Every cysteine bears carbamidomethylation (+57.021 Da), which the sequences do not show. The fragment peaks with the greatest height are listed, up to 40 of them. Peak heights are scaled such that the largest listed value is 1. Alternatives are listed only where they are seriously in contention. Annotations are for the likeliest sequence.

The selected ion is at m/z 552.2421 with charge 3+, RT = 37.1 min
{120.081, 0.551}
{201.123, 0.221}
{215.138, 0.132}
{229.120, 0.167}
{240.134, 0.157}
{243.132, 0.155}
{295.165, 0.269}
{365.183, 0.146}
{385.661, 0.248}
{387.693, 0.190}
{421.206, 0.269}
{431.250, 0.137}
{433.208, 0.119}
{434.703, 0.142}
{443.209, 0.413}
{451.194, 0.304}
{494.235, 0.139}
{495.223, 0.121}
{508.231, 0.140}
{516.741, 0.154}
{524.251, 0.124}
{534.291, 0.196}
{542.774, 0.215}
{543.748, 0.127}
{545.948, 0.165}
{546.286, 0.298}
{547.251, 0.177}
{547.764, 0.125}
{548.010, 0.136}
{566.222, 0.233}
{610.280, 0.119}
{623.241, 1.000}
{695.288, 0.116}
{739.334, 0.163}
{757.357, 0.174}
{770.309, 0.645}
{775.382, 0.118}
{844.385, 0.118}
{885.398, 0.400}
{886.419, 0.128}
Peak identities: y4 (451.194); y5 (566.222); y6 (623.241); y7 (770.309); y7(2+) (385.661); b5 (610.280); b6 (757.357); b7 (885.398); b7(2+) (443.209); b8(2+) (516.741); b6-H2O (739.334); b8-NH3(2+) (508.231); internal-LE-CO (215.138); internal-LE (243.132); imm(F) (120.081)
Sequence: ETHLEFQFGDGSCK
Confidence: 90%
Mods: only the fixed ones | Elemental formula: C71H103N19O25S | Calculated monoisotopic mass: 1653.7093 Da | Precursor mass error: -2.9 ppm | Share of listed intensity explained: 54% | Bonds covered: 6 of 13 | Precursor neutral mass: 1653.704 Da | Residues whose order the peaks leave open: E1-E5, G11-K14

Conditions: Sample details: run type: standard. Tandem mass spectra were obtained by HCD. Source: synthetic peptides.